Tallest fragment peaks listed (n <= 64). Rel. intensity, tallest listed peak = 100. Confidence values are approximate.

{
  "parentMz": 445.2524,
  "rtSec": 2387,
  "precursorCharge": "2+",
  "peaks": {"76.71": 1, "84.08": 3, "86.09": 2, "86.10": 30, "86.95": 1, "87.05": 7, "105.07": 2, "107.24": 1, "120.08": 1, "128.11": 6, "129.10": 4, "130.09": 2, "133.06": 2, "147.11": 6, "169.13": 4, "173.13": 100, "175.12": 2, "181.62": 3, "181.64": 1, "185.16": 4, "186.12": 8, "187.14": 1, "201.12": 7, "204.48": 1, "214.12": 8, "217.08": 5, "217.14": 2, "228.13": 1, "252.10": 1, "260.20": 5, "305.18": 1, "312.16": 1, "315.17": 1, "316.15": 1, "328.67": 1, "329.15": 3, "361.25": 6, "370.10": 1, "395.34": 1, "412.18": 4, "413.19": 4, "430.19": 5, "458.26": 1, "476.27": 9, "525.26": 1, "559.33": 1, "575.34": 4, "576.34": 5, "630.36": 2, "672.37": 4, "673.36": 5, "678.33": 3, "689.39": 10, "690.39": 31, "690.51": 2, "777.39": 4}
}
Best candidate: SINVDTLK
Posterior probability: 0.98
Close rivals: none close
PTMs: none | Error: -1.6 ppm | Intensity explained: 67% | Bonds covered: 6 of 7 | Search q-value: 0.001 | Cleavage: one end was not made by the enzyme | Residues whose order the peaks leave open: S1-I2
Peaks accounted for: 84.08 -> immonium K-NH3, 86.10 -> immonium L/I, 87.05 -> immonium N, 129.10 -> y1-H2O, 130.09 -> y1-NH3, 147.11 -> y1, 173.13 -> a2, 186.12 -> int(NV-CO), 201.12 -> b2, 214.12 -> int(NV), 217.08 -> int(DT), 228.13 -> int(IN), 260.20 -> y2, 315.17 -> b3, 329.15 -> int(NVD), 361.25 -> y3, 430.19 -> int(NVDT), 458.26 -> y4-H2O, 476.27 -> y4, 575.34 -> y5, 689.39 -> y6

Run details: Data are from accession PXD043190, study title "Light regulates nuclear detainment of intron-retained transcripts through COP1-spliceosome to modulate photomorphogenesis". Sampled organism(s): Arabidopsis thaliana. Sample details: genotype: DCS2 overexpression (YFP tag); treatment: immunoprecipitation bait DCS2 (YFP tag). Enzyme used for proteolysis: trypsin. The fragmentation method was HCD, and the measurements were made on Orbitrap Fusion.